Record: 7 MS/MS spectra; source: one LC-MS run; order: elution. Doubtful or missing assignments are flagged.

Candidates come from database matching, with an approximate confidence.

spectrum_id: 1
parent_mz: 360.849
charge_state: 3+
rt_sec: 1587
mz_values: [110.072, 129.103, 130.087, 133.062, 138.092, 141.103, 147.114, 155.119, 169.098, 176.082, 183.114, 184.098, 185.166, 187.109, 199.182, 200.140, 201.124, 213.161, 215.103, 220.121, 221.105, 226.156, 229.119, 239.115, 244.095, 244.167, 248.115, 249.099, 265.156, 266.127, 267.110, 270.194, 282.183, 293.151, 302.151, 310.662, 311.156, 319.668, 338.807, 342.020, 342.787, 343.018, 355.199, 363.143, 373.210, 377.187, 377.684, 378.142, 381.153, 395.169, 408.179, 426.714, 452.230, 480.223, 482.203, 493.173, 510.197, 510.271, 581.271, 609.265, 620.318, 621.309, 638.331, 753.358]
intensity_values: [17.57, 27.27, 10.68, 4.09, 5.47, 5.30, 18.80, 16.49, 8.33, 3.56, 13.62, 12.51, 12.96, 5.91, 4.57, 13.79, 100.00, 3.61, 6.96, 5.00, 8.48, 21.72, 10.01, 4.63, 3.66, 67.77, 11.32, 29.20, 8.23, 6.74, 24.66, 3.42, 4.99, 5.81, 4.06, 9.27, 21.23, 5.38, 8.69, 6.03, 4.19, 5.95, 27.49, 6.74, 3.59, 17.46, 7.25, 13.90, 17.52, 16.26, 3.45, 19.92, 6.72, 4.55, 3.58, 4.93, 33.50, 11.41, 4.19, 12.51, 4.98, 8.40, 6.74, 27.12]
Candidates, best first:
1) N[Deamidated]LVDQHEPK	0.99
Calculated monoisotopic mass: 1079.5247 Da
Share of listed intensity explained: 67%
Order not fixed by the main ion series: N1-L2
Assigned peaks: H immonium 110.072, y1-H2O 129.103, y1-NH3 130.087, y1 147.114, LV-CO internal 185.166, y3^2 187.109, a2 201.124, LV internal 213.161, VD internal 215.103, y2-H2O 226.156, b2 229.119, HE-CO internal 239.115, DQ internal 244.095, y2 244.167, HE-H2O internal 249.099, QH internal 266.127, HE internal 267.110, y5-H2O^2 310.662, y5^2 319.668, y3-H2O 355.199, y3 373.210, DQH internal 381.153, QHE internal 395.169, y7^2 426.714, VDQH internal 480.223, DQHE internal 510.197, y4 510.271, y5-H2O 620.318, y5 638.331, y6 753.358

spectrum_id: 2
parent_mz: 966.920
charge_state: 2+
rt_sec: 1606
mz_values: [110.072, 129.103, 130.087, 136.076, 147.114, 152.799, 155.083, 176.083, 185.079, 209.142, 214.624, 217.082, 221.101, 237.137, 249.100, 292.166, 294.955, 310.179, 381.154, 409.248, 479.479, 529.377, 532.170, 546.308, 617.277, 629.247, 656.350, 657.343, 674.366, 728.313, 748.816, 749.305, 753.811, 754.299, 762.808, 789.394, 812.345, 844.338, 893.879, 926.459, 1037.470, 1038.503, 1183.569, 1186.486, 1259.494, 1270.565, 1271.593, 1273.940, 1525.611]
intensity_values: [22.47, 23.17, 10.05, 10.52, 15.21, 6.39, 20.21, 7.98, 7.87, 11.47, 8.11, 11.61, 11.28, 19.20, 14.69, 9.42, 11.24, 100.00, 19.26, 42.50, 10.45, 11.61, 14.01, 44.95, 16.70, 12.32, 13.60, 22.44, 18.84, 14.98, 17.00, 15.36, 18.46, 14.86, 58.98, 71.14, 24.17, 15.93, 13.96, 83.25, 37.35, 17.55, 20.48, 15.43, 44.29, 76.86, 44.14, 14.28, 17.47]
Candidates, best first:
1) ATESC[Carbamidomethyl]LSEQ[Deamidated]HDQHVYK	0.90
Calculated monoisotopic mass: 1931.8320 Da
Share of listed intensity explained: 62%
Order not fixed by the main ion series: A1-Q9
Assigned peaks: H immonium 110.072, y1-H2O 129.103, y1-NH3 130.087, Y immonium 136.076, y1 147.114, b2-H2O 155.083, HV-CO internal 209.142, ES internal 217.082, HV internal 237.137, y2-H2O 292.166, y2 310.179, HDQ internal 381.154, y3 409.248, y4 546.308, y5-NH3 657.343, y5 674.366, b13-H2O^2 753.811, b13-NH3^2 754.299, b13^2 762.808, y6 789.394, b14^2 812.345, b15^2 893.879, y7 926.459, b11 1259.494

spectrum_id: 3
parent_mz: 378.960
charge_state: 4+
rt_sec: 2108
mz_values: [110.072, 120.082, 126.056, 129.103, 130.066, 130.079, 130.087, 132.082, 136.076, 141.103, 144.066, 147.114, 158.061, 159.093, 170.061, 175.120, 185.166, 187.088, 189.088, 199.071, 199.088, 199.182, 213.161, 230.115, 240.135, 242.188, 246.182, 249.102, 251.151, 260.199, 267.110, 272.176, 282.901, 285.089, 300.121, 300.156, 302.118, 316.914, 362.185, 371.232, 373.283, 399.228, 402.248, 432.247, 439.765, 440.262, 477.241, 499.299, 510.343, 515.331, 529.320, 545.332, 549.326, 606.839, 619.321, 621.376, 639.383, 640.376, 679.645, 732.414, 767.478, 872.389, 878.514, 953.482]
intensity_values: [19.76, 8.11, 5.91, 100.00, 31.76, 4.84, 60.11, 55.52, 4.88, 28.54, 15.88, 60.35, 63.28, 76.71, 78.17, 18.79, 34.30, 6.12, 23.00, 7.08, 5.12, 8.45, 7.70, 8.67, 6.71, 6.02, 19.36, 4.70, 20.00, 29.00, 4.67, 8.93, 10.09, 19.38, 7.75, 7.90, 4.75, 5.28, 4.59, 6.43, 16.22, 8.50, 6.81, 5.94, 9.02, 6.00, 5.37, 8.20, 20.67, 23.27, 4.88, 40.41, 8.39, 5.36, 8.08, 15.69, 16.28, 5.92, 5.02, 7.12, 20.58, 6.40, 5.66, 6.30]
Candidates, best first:
1) IWDTTQKEHLLK as its M+1 isotope	0.80
2) IWDTTQ[Deamidated]KEHLLK	0.05
Assigned peaks, taking the likeliest candidate: H immonium 110.072, y1-H2O 129.103, y1-NH3 130.087, y1 147.114, W immonium 159.093, y2-H2O 242.188, y2 260.199, a2 272.176, y3 373.283, y7-NH3^2 439.765, y4 510.343, y9^2 549.326, y10^2 606.839, y5-H2O 621.376, y5 639.383, y6 767.478, y7-NH3 878.514

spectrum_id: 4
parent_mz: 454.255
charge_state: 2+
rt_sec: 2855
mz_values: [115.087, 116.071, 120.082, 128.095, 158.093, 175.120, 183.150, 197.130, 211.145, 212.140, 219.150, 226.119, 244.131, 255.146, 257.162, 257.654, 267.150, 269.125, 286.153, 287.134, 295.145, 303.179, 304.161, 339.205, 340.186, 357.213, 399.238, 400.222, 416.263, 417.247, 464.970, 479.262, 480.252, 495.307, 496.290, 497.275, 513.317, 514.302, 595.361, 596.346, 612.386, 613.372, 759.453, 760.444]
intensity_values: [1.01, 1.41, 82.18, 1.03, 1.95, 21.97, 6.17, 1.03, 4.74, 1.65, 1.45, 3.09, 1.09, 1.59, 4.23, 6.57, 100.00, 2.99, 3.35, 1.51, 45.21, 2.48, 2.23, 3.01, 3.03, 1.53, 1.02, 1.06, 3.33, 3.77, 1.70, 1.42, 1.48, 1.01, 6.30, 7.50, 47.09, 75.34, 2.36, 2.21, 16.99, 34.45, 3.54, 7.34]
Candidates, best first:
1) FFVPLQ[Deamidated]R	0.99
Calculated monoisotopic mass: 906.4963 Da
Share of listed intensity explained: 80%
Order not fixed by the main ion series: none
Assigned peaks: F immonium 120.082, y1-NH3 158.093, y1 175.120, PL-CO internal 183.150, VP internal 197.130, PL internal 211.145, y4^2 257.654, a2 267.150, y2-H2O 286.153, y2-NH3 287.134, b2 295.145, y2 304.161, PLQ[Deamidated] internal 340.186, y3-H2O 399.238, y3-NH3 400.222, y3 417.247, y4-H2O 496.290, y4-NH3 497.275, y4 514.302, y5-NH3 596.346, y5 613.372, y6 760.444

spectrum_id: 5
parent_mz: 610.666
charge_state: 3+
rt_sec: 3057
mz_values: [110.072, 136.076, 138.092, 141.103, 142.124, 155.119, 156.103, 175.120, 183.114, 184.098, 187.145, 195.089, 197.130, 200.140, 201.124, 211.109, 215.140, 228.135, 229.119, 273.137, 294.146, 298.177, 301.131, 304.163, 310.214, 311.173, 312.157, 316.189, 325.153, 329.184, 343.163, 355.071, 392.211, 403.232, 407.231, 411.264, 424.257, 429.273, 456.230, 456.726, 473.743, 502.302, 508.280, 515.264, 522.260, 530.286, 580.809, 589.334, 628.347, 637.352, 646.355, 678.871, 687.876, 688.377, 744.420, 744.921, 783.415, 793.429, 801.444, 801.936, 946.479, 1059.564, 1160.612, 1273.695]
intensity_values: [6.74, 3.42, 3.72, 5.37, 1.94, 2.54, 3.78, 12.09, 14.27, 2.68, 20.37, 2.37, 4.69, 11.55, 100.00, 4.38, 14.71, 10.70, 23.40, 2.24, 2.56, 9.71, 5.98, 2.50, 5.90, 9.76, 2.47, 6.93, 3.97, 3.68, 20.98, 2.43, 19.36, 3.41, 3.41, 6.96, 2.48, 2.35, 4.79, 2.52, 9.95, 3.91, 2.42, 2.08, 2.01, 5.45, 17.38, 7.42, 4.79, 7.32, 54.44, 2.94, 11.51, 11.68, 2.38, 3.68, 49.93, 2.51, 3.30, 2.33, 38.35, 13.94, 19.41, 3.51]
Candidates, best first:
1) DLNLTITLYHGSVVER	0.99
Calculated monoisotopic mass: 1828.9683 Da
Share of listed intensity explained: 88%
Order not fixed by the main ion series: D1-L2
Assigned peaks: H immonium 110.072, Y immonium 136.076, y1 175.120, LT-CO internal 187.145, HG internal 195.089, LT-H2O internal 197.130, LN-CO internal 200.140, a2 201.124, b2-H2O 211.109, LT internal 215.140, LN internal 228.135, b2 229.119, YH-CO internal 273.137, TIT-H2O internal 298.177, YH internal 301.131, y2 304.163, NLT-H2O internal 311.173, TIT internal 316.189, b3-H2O 325.153, NLT internal 329.184, b3 343.163, y7^2 392.211, y3 403.232, LTIT internal 429.273, y8^2 473.743, y4 502.302, TLYH internal 515.264, y9^2 530.286, y10^2 580.809, y5 589.334, y6-H2O 628.347, y11^2 637.352, y6 646.355, y12-H2O^2 678.871, y12^2 687.876, y12^2 M+1 688.377, y13^2 744.420, y13^2 M+1 744.921, y7 783.415, y14^2 801.444, y8 946.479, y9 1059.564, y10 1160.612, y11 1273.695

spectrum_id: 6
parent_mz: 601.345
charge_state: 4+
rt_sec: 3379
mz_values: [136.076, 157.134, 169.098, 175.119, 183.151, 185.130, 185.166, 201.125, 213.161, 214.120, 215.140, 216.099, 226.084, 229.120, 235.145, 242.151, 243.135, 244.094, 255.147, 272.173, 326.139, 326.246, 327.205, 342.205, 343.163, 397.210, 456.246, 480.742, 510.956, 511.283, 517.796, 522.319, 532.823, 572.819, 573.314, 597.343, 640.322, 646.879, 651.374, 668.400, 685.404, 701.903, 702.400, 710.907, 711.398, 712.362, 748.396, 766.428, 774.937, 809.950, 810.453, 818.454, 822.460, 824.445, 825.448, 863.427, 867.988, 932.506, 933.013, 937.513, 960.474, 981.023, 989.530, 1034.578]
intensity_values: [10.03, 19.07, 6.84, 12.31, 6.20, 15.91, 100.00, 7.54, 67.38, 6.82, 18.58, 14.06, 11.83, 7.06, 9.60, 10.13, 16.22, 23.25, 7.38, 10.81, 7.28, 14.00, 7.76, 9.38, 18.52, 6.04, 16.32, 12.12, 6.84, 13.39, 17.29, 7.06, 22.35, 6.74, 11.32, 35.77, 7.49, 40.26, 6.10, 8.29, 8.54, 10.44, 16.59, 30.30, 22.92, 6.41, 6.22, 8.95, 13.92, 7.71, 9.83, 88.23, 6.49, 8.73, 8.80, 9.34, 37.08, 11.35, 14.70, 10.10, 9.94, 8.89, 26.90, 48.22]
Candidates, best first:
1) LVLVNEVSQQVESLRVSHLPR	0.99
Calculated monoisotopic mass: 2401.3441 Da
Share of listed intensity explained: 66%
Order not fixed by the main ion series: L1-V2, S13-S17, H18-L19
Assigned peaks: y1 175.119, a2 185.166, SL internal 201.125, b2 213.161, VN internal 214.120, SQ internal 216.099, NE-H2O internal 226.084, EV internal 229.120, NE internal 244.094, y2-NH3 255.147, y2 272.173, b3 326.246, LVN internal 327.205, VNE internal 343.163, LVNE internal 456.246, y4 522.319, y9^2 532.823, y10^2 597.343, y11^2 646.879, b6-NH3 651.374, b6 668.400, y12-H2O^2 701.903, y12-NH3^2 702.400, y12^2 710.907, y13-NH3^2 766.428, y13^2 774.937, y14^2 818.454, y15^2 867.988, y16^2 932.506, y16^2 M+1 933.013, y17-NH3^2 981.023, y17^2 989.530

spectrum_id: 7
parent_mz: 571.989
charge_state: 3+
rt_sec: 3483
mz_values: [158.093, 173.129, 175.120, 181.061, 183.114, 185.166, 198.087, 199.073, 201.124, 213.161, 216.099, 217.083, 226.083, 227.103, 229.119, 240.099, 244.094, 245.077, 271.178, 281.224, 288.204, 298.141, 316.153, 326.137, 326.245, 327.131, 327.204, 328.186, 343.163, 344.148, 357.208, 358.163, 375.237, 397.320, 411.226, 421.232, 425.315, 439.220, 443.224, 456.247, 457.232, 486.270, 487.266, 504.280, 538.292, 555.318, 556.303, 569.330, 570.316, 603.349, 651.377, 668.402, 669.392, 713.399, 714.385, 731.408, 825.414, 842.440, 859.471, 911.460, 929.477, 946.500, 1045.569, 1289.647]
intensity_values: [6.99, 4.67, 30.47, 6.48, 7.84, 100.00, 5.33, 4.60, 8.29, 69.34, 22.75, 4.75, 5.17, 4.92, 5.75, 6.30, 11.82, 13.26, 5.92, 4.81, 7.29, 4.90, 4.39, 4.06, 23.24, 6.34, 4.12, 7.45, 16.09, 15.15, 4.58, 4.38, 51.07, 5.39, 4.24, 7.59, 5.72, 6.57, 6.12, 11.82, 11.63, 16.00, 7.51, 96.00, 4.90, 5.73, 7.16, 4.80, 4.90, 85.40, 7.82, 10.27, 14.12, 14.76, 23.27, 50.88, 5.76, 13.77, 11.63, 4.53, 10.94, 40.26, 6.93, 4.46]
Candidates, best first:
1) LVLVN[Deamidated]EVSQQVESLR	0.98
Calculated monoisotopic mass: 1712.9309 Da
Share of listed intensity explained: 85%
Order not fixed by the main ion series: L1-V2, N5-E6
Assigned peaks: y1-NH3 158.093, SL-CO internal 173.129, y1 175.120, SL-H2O internal 183.114, a2 185.166, SQ-H2O internal 198.087, ES-H2O internal 199.073, SL internal 201.124, b2 213.161, SQ internal 216.099, ES internal 217.083, EV internal 229.119, N[Deamidated]E internal 245.077, y2-NH3 271.178, y2 288.204, EVS-H2O internal 298.141, EVS internal 316.153, VN[Deamidated]E-H2O internal 326.137, b3 326.245, LVN[Deamidated] internal 328.186, VN[Deamidated]E internal 344.148, y3 375.237, a4 397.320, y7-H2O^2 421.232, b4 425.315, VSQQ internal 443.224, LVN[Deamidated]E internal 457.232, y4-H2O 486.270, y4 504.280, y5 603.349, b6-H2O 651.377, b6 669.392, y6-H2O 713.399, y6-NH3 714.385, y6 731.408, y7-NH3 842.440, y7 859.471, y8-NH3 929.477, y8 946.500, y9 1045.569, y11 1289.647

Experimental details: Species sampled: Homo sapiens. Digestion: trypsin. Note that fragmentation was by HCD.